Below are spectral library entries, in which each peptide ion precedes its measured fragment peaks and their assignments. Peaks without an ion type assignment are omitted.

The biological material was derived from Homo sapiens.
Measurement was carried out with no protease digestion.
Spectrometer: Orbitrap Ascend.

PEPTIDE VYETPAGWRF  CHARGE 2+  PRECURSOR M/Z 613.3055
120.081 6 [imm. F]
136.076 36 [imm. Y]
159.092 2 [imm. W]
166.086 5 [y1]
235.144 54 [a2]
263.139 23 [b2]
293.113 4 [internal YE]
322.189 3 [y2]
367.193 13 [y6^2]
392.181 7 [b3]
394.161 8 [internal YET]
408.711 3 [y7-H2O^2]
417.721 3 [y7^2]
493.230 5 [b4]
565.292 5 [y4]
636.326 12 [y5]
716.355 8 [y6-NH3]
733.378 100 [y6]
834.426 44 [y7]
945.459 18 [y8-H2O]
963.469 85 [y8]
1126.533 15 [y9]
Chance of being right: 99%

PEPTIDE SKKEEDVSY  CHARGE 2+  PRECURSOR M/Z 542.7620
136.076 16 [imm. Y]
159.113 1 [internal VS-CO]
182.081 32 [y1]
187.108 5 [internal VS]
198.124 1 [b2-H2O]
216.134 4 [b2]
251.103 3 [y2-H2O]
269.114 44 [y2]
344.230 2 [b3]
399.705 2 [b7-H2O^2]
431.178 1 [internal EDVS]
473.273 3 [b4]
499.249 1 [y8^2]
602.316 3 [b5]
699.335 3 [b6-H2O]
717.343 17 [b6]
788.418 12 [a7]
798.398 8 [b7-H2O]
816.412 54 [b7]
869.389 12 [y7]
875.449 15 [a8]
885.433 17 [b8-H2O]
903.445 45 [b8]
1084.519 100 [prec]
Chance of being right: 99%